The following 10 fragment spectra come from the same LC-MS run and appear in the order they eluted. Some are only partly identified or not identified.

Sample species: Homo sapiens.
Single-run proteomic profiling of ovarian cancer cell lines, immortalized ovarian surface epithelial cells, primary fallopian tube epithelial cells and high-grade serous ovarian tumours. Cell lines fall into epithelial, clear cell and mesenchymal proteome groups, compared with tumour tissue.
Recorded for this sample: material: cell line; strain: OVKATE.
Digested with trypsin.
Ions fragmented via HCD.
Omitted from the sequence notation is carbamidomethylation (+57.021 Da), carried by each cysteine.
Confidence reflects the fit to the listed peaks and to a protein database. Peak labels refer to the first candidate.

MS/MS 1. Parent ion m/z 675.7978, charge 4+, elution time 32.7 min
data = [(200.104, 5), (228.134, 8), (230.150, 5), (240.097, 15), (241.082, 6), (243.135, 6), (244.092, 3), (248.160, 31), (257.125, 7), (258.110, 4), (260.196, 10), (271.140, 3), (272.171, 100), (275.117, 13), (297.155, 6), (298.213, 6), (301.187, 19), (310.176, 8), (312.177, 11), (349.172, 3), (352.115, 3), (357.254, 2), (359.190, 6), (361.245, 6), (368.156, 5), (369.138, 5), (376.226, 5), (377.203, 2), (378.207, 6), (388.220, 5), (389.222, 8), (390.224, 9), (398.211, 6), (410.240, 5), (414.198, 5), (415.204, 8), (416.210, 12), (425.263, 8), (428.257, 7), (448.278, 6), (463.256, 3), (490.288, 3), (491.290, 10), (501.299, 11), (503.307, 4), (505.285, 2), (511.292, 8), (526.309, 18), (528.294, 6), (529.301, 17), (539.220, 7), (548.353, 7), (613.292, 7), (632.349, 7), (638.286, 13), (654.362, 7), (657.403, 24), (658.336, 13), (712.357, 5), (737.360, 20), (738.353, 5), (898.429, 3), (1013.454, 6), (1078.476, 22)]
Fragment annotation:
- b3, 271.14
- y2, 312.18
- y3, 425.26
- y4, 526.31
- b6-H2O, 638.29
- y5, 654.36
- y7, 898.43
- y8, 1013.45
Call: AAQQQEEQEEKEEEDDEQTLHR with an M+1 precursor (confidence 0.90)
From protein: Immunoglobulin-binding protein 1 (IGBP1, P78318)
Precursor neutral mass: 2699.162 Da (M+1 peak)

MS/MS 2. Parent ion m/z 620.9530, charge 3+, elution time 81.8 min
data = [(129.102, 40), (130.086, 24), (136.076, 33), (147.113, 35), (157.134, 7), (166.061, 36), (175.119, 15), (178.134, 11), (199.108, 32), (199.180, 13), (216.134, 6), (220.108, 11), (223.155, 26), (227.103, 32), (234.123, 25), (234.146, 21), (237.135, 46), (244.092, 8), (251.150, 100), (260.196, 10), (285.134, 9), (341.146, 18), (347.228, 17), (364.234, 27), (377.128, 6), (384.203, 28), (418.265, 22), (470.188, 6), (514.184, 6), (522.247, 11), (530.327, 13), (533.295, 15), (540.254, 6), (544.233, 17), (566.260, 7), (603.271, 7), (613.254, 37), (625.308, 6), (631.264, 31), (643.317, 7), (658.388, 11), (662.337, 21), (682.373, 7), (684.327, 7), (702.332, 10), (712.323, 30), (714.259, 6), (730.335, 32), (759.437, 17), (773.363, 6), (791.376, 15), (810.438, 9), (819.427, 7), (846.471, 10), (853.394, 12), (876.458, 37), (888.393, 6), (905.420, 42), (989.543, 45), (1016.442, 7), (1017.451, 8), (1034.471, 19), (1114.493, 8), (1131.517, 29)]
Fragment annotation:
- y1-H2O, 129.10
- y1-NH3, 130.09
- y1, 147.11
- int PE-CO, 199.11
- int PE, 227.10
- b2, 237.14
- int EN, 244.09
- y2, 260.20
- int HF, 285.13
- int PEN, 341.15
- y3, 347.23
- b3, 384.20
- y4, 418.27
- int PENE, 470.19
- y5, 533.30
- b4, 544.23
- y10²⁺, 566.26
- a5, 603.27
- b5-H2O, 613.25
- b5, 631.26
- y6, 662.34
- b6-H2O, 712.32
- int PENEED, 714.26
- b6, 730.34
- y7-H2O, 773.36
- y7, 791.38
- y8-NH3, 888.39
- y8, 905.42
- y9-H2O, 1016.44
- y9-H2O 13C, 1017.45
- y9, 1034.47
- y10-NH3, 1114.49
- y10, 1131.52
Call: VHFCSVPENEEDASLK (confidence 0.99)
From protein: Protein Shroom3 (SHROOM3, Q8TF72)
Precursor neutral mass: 1859.837 Da

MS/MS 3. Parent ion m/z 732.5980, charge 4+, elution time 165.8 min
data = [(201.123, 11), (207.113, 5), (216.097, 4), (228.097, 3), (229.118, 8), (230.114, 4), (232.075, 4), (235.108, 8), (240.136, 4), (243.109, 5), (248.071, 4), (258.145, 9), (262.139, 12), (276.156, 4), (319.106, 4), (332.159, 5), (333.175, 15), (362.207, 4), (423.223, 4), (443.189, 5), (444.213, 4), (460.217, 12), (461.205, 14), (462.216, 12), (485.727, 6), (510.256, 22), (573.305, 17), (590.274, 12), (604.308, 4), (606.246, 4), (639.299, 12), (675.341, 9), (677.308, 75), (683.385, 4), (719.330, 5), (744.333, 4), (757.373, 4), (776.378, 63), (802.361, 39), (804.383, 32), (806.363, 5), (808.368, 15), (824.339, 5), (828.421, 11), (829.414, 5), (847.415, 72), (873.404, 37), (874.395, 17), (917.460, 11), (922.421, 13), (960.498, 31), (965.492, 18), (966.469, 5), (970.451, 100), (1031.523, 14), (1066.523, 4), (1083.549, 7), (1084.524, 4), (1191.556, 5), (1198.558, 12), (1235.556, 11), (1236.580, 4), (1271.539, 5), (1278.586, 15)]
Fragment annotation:
- y2-H2O, 258.15
- y2, 276.16
- int PAY, 332.16
- y3, 423.22
- b4-NH3, 443.19
- b4, 460.22
- int PAYE, 461.21
- y8²⁺, 485.73
- y4, 510.26
- b5, 573.31
- y5, 639.30
- b13²⁺, 744.33
- b7, 757.37
- y6, 802.36
- b21³⁺, 806.36
- b14²⁺, 808.37
- b8, 828.42
- y7, 873.40
- b16²⁺, 922.42
- b9, 965.49
- y8, 970.45
- b10, 1066.52
- y9, 1083.55
- y10, 1198.56
Call: STDRLPSAHTCFNQLDLPAYESFEK with an M+1 precursor (confidence 0.90)
From protein: E3 ubiquitin-protein ligase HUWE1 (HUWE1, Q7Z6Z7)
Precursor neutral mass: 2926.363 Da (M+1 peak)

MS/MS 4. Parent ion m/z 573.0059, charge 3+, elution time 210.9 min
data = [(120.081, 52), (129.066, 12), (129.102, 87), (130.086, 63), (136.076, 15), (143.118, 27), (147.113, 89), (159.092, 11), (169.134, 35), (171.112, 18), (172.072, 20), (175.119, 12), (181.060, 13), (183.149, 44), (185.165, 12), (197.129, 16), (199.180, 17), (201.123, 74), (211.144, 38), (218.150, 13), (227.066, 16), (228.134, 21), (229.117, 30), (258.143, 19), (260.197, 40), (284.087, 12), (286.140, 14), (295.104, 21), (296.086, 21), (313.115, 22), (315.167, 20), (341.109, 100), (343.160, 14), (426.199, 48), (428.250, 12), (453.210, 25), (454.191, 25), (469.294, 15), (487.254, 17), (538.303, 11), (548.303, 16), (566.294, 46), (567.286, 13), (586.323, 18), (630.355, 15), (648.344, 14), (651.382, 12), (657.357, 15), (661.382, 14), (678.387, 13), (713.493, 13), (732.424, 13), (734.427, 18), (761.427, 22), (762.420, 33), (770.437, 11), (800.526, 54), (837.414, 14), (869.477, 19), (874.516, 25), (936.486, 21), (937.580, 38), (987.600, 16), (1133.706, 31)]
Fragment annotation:
- y1-H2O, 129.10
- y1-NH3, 130.09
- y1, 147.11
- b2-NH3, 227.07
- int GGL, 228.13
- y2, 260.20
- b3-NH3, 284.09
- int SLN, 315.17
- b4-NH3, 341.11
- int N[+0.9840]GGL, 343.16
- int SLNL, 428.25
- b5-H2O, 453.21
- b5-NH3, 454.19
- y8²⁺, 469.29
- b6-H2O, 566.29
- int PVHSLN, 648.34
- y6, 713.49
- b8-H2O, 762.42
- y7, 800.53
- y8, 937.58
- y10, 1133.71
Call: QN[+0.9840]GGLIPVHSLNLLLK (confidence 0.90)
From protein: Intermembrane lipid transfer protein VPS13A (VPS13A, Q96RL7)
Precursor neutral mass: 1715.996 Da

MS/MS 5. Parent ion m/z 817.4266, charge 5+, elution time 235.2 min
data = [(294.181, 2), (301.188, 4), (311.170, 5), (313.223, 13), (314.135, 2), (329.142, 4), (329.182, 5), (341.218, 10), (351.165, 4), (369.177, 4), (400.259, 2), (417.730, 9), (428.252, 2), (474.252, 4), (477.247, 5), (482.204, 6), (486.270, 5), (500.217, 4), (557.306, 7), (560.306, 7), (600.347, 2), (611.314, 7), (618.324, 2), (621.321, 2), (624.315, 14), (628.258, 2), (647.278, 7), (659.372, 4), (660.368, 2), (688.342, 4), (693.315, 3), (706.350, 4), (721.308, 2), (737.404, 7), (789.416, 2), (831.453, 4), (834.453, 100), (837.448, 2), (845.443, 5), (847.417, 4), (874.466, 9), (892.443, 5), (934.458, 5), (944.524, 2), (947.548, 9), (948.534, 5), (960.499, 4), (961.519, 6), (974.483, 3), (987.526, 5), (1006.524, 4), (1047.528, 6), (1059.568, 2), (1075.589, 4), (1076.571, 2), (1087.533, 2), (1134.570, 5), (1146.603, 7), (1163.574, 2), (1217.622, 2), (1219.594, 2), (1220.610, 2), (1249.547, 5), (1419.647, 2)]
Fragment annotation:
- int SQI-H2O, 311.17
- a4, 313.22
- int SPE, 314.14
- int AEQ, 329.14
- int SQI, 329.18
- b4, 341.22
- y7²⁺, 417.73
- b5, 428.25
- y4, 477.25
- int PLFQ, 486.27
- int PLFQA, 557.31
- y5, 624.32
- y6, 737.40
- y7, 834.45
- y8, 947.55
- y9, 1075.59
- y21²⁺, 1134.57
Call: AGLVSPELHEQLLVAEQAVTGHHDPFSGSQIPLFQAMK with an M+1 precursor (confidence 0.60)
Precursor neutral mass: 4082.097 Da (M+1 peak)

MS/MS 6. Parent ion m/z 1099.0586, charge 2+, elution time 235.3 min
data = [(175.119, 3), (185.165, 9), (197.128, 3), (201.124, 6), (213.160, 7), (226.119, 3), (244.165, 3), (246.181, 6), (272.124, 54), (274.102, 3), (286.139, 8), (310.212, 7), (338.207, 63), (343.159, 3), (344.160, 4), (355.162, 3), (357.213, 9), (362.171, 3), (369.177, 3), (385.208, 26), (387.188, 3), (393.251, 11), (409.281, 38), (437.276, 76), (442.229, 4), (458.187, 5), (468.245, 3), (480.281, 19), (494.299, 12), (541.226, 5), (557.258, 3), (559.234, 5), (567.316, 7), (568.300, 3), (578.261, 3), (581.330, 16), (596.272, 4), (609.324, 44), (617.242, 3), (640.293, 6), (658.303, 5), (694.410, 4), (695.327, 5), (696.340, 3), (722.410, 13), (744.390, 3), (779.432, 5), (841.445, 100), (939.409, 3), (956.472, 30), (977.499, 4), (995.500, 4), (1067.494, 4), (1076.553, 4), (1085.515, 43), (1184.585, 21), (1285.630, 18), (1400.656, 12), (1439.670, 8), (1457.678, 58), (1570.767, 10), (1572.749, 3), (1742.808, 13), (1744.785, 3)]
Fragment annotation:
- int LV-CO, 185.17
- int TV, 201.12
- int LV, 213.16
- y2, 246.18
- int VGD, 272.12
- int GDT, 274.10
- int GDI, 286.14
- b3-NH3, 338.21
- int GDIG, 343.16
- int PYT-H2O, 344.16
- int PYT, 362.17
- int LVGD, 385.21
- int IGDT, 387.19
- y3, 393.25
- b4-NH3, 437.28
- y4, 480.28
- b5-NH3, 494.30
- y5, 581.33
- int PYTSF, 596.27
- b6-NH3, 609.32
- b7-NH3, 722.41
- y6, 744.39
- b8-NH3, 779.43
- y7, 841.45
- y8, 956.47
- b10-NH3, 995.50
- y9-H2O, 1067.49
- y9, 1085.52
- y10, 1184.59
- y11, 1285.63
- y12, 1400.66
- y13-H2O, 1439.67
- y13, 1457.68
- y14, 1570.77
- y16, 1742.81
Call: QILVGDIGDTVEDPYTSFVK with an M+1 precursor (confidence 0.85); Q[+0.9840]ILVGDIGDTVEDPYTSFVK (confidence 0.05)
Either deamidation, or the instrument picked a heavier isotope.
From protein: Cofilin-2 (CFL2, Q9Y281)
Precursor neutral mass: 2196.103 Da (M+1 peak)

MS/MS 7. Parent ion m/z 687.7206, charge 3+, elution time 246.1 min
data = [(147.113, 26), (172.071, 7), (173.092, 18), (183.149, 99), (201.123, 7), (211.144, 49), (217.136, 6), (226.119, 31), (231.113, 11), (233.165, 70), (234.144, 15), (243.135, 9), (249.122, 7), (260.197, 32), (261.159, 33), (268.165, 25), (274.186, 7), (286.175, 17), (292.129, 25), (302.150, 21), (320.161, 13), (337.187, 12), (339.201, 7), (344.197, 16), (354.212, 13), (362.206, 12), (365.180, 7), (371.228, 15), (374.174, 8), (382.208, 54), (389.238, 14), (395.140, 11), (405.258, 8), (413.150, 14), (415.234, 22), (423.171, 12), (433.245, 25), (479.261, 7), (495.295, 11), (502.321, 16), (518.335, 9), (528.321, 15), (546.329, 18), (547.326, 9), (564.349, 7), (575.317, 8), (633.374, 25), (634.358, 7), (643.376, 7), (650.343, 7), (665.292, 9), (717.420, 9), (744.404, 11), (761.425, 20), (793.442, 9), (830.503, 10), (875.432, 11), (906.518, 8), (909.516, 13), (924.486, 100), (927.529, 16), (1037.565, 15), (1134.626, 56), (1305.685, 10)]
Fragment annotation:
- y1, 147.11
- int GN, 172.07
- int TA, 173.09
- int LP-CO, 183.15
- int LP, 211.14
- int FT-H2O, 231.11
- a2, 233.17
- int LE, 243.14
- int FT, 249.12
- y2, 260.20
- b2, 261.16
- int PLG, 268.17
- int TAL, 286.18
- int YQ, 292.13
- int FTA-H2O, 302.15
- int FTA, 320.16
- b3-H2O, 344.20
- b3, 362.21
- y3-H2O, 371.23
- int MLE, 374.17
- int PLGN, 382.21
- y3, 389.24
- b4-H2O, 415.23
- int YQM, 423.17
- b4, 433.25
- int PLGNP, 479.26
- y4, 502.32
- a5, 518.34
- b5-H2O, 528.32
- b5, 546.33
- b6, 643.38
- y6-NH3, 744.40
- y6, 761.43
- b9-H2O, 909.52
- y7, 924.49
- b9, 927.53
- y8, 1037.57
- y9, 1134.63
- y11, 1305.69
Call: IFTALPLGNPIYQMLELK (confidence 0.99)
From protein: Fucose-1-phosphate guanylyltransferase (FPGT, O14772)
Precursor neutral mass: 2060.140 Da

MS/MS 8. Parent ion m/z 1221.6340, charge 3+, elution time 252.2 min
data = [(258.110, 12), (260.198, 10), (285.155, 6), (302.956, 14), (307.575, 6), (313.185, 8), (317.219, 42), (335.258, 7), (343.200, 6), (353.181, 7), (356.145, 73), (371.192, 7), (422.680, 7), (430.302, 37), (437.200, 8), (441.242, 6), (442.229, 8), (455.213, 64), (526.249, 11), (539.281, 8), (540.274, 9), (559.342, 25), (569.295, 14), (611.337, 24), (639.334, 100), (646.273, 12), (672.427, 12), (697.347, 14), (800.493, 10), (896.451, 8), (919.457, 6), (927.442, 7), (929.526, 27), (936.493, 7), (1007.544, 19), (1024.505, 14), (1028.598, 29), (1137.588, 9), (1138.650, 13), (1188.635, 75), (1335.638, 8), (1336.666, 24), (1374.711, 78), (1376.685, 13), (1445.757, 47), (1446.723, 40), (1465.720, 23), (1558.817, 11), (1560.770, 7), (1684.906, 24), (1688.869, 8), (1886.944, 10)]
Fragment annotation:
- int QE, 258.11
- y2, 260.20
- int QLA, 313.19
- y3, 317.22
- int QEL-H2O, 353.18
- int PEE, 356.15
- int QEL, 371.19
- y4, 430.30
- int AQQL, 441.24
- int LAQE, 442.23
- int PEEV, 455.21
- b5, 540.27
- y5, 559.34
- int PLSAEA, 569.30
- a6, 611.34
- b6, 639.33
- y6, 672.43
- y7, 800.49
- y8, 929.53
- b9, 936.49
- b10, 1007.54
- y9, 1028.60
- y10, 1188.64
- y11, 1374.71
- y12, 1445.76
- y13, 1558.82
- y16, 1886.94
Call: LAPEEVPLSAEAQAQQLAQELAWCVEQLELGLK with an M+1 precursor (confidence 0.85)
From protein: UPF0488 protein C8orf33 (C8orf33, Q9H7E9)
Precursor neutral mass: 3661.880 Da (M+1 peak)

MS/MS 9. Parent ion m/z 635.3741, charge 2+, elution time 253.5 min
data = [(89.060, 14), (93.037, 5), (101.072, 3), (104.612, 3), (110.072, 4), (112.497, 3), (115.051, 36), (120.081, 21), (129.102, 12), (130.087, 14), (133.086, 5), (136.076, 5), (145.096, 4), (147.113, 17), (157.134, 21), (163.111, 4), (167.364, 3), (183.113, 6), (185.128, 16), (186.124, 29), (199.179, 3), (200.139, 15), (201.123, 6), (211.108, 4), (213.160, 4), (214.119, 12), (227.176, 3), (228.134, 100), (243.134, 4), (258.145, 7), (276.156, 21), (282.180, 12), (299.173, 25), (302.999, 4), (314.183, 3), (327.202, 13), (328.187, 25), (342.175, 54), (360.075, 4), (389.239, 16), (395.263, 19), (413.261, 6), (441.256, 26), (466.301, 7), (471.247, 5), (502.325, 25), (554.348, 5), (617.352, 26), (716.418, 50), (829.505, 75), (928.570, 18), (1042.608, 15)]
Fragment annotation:
- b1, 115.05
- y1-H2O, 129.10
- y1-NH3, 130.09
- y1, 147.11
- int NV-CO, 186.12
- int LL-CO, 199.18
- a2, 200.14
- int VI, 213.16
- int NV, 214.12
- int LL, 227.18
- b2, 228.13
- int LE, 243.13
- y2-H2O, 258.15
- y2, 276.16
- a3, 314.18
- int LNV, 327.20
- int IVD, 328.19
- b3, 342.18
- y3, 389.24
- int DLLE, 471.25
- y4, 502.33
- y5, 617.35
- y6, 716.42
- y7, 829.51
- y8, 928.57
- y9, 1042.61
Call: [+43.0058]-ALNVIVDLLEK (confidence 0.99)
From protein: Secernin-3 (SCRN3, Q0VDG4)
Precursor neutral mass: 1268.734 Da

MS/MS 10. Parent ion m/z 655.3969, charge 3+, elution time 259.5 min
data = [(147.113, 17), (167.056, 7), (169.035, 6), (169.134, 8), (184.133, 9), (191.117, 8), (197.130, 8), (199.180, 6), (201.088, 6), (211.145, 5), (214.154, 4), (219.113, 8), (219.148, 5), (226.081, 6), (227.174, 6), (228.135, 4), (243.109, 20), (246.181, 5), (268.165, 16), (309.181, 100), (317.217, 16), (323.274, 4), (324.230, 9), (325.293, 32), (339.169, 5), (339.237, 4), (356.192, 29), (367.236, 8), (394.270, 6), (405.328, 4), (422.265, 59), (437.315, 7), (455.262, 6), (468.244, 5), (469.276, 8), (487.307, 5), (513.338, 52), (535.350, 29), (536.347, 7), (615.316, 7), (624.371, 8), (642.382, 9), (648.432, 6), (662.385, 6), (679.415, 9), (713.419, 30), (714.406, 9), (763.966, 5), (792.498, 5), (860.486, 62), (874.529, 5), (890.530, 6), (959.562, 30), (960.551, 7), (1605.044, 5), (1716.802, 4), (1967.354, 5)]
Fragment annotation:
- y1, 147.11
- y2, 246.18
- int PVA, 268.17
- y3, 317.22
- int PLL, 324.23
- int PVAV, 367.24
- int PLLL, 437.32
- y5, 513.34
- y6-H2O, 624.37
- y6, 642.38
- y7, 713.42
- y8, 860.49
- y9, 959.56
Call: LVPLLLN[+0.9840]QLVFAEPVAVK (confidence 0.60); LVPLLLNQ[+0.9840]LVFAEPVAVK (confidence 0.25)
Positional isomers that this scan does not fully resolve.
From protein: Protein-associating with the carboxyl-terminal domain of ezrin (SCYL3, Q8IZE3)
Precursor neutral mass: 1963.169 Da